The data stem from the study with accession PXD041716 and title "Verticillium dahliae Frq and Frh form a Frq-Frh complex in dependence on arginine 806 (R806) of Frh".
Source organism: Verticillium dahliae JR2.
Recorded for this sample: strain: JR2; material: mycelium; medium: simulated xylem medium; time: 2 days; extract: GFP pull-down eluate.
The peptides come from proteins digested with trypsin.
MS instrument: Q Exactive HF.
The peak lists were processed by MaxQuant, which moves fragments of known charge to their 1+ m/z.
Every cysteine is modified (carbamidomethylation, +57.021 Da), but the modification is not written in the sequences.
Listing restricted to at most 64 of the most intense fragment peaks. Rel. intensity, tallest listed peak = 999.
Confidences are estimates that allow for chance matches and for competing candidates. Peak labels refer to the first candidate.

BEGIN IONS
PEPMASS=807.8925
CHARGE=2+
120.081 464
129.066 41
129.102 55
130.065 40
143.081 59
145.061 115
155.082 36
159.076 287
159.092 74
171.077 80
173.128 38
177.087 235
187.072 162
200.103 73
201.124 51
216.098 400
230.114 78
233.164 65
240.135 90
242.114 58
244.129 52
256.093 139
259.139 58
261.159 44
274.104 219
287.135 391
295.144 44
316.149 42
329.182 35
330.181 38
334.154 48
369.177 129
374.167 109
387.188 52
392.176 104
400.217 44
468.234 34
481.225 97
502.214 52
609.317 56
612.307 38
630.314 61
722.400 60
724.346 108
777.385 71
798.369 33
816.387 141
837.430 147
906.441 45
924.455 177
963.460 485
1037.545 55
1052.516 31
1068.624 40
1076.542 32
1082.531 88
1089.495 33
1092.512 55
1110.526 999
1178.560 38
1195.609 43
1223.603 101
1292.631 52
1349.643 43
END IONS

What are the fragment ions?
177.087 is y2; 392.176 is y5; 187.072 is b2; 274.104 is b3; 387.188 is b4; 502.214 is b5; 630.314 is b6; 816.387 is b7; 963.460 is b8; 1110.526 is b9; 1223.603 is b10; 612.307 is b10(2+); 230.114 is y3-H2O; 287.135 is y4-H2O; 374.167 is y5-H2O; 256.093 is b3-H2O; 369.177 is b4-H2O; 1092.512 is b9-H2O; 1292.631 is b11-H2O; 1349.643 is b12-H2O; 159.076 is a2; 1082.531 is a9; 1195.609 is a10; 129.066 is internal-GA; 143.081 is internal-AA; 145.061 is internal-SG; 173.128 is internal-SI-CO; 200.103 is internal-GAA; 201.124 is internal-SI; 216.098 is internal-SGA; 233.164 is internal-FI-CO; 244.129 is internal-DK; 261.159 is internal-FI; 295.144 is internal-FF; 316.149 is internal-SID; 329.182 is internal-ISGA; 334.154 is internal-WF; 481.225 is internal-WFF; 609.317 is internal-KWFF; 120.081 is imm. F; 159.092 is imm. W

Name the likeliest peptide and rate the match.
DASIDKWFFISGAAS
Assignment confidence: near certain

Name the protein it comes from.
Inorganic pyrophosphatase (BJF96_g1998, A0A2J8CCJ2), residues 276 to 290.

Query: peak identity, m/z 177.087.
At m/z 177.087: y2, corresponding to the last 2 residues (AS), charge 1+.

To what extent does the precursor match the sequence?
Theoretical m/z 807.8936; mass error -1.3 ppm.